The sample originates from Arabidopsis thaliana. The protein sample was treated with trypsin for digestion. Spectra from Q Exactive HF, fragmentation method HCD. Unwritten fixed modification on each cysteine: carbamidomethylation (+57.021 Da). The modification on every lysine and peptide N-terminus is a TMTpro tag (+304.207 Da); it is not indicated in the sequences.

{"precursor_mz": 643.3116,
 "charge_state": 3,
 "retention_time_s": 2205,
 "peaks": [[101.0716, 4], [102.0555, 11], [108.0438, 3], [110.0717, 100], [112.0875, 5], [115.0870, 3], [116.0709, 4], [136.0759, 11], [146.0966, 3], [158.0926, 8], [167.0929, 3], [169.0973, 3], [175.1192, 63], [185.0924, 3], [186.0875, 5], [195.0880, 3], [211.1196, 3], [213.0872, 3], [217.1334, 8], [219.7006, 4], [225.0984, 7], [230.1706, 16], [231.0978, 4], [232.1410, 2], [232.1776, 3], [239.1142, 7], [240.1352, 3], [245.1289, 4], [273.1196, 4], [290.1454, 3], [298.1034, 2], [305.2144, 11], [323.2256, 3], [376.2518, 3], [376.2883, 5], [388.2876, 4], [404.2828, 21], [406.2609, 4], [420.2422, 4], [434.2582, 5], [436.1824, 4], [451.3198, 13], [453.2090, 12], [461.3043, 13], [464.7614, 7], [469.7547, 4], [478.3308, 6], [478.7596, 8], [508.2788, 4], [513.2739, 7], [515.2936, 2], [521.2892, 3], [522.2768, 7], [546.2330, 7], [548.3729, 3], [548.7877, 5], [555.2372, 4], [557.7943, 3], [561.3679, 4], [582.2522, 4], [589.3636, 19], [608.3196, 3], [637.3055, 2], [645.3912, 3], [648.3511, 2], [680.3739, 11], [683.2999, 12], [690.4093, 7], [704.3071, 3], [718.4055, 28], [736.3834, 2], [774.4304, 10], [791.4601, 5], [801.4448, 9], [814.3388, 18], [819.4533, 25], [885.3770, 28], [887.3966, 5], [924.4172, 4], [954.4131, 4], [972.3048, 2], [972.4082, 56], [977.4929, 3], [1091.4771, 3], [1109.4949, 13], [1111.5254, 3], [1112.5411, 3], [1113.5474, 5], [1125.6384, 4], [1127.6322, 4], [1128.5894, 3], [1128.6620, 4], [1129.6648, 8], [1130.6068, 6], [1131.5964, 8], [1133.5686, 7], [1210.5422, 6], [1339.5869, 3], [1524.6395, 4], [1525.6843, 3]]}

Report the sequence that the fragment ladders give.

The precursor has m/z 643.3116 and charge 3+, which gives a neutral mass of 1926.913 Da.

y fragments, read from the C-terminus, starting with one water and one proton (19.018):
y1 175.1192: +156.1014 = R
y2 290.1454: +115.0262 = D
y3 453.2090: +163.0636 = Y
y4 582.2522: +129.0432 = E
y5 683.2999: +101.0477 = T
y6 814.3388: +131.0389 = M
y7 885.3770: +71.0382 = A
y8 972.4082: +87.0312 = S
y? 1524.6395: +552.2313 = a gap, left open
From the end of the y ladder to the whole peptide (MH+): 403.28 = V with the terminal +304.21

Reading from the N-terminal end, the b series starts at a proton (1.007):
b1 404.2828: +403.2755 = V with the terminal +304.21
b2 461.3043: +57.0215 = G
b3 589.3636: +128.0593 = Q
b4 718.4055: +129.0419 = E
b5 819.4533: +101.0478 = T

From b 819.4533, y 972.4082 and the neutral mass: 137.07 = H

Matched to VGQETHSAMTEYDR, 1926.907 Da calc.

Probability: 0.99
Identified fragments:
175.12,y1
290.15,y2
453.21,y3
582.25,y4
683.30,y5
814.34,y6
885.38,y7
972.41,y8
555.24,y9++
1524.64,y13
404.28,b1
461.30,b2
589.36,b3
718.41,b4
819.45,b5
478.76,b6++
522.28,b7++
557.79,b8++
158.09,y1-NH3
273.12,y2-NH3
436.18,y3-NH3
546.23,y9-H2O++
801.44,b5-H2O
469.75,b6-H2O++
513.27,b7-H2O++
548.79,b8-H2O++
376.29,a1
561.37,a3
690.41,a4
791.46,a5
637.31,parent-H2O+++
186.09,int GQ
211.12,int TH-CO
213.09,int ET-H2O
225.10,int HS
231.10,int ET
239.11,int TH
101.07,imm. Q
102.06,imm. E
110.07,imm. H
112.09,imm. R-NH3
136.08,imm. Y
305.21,tag ion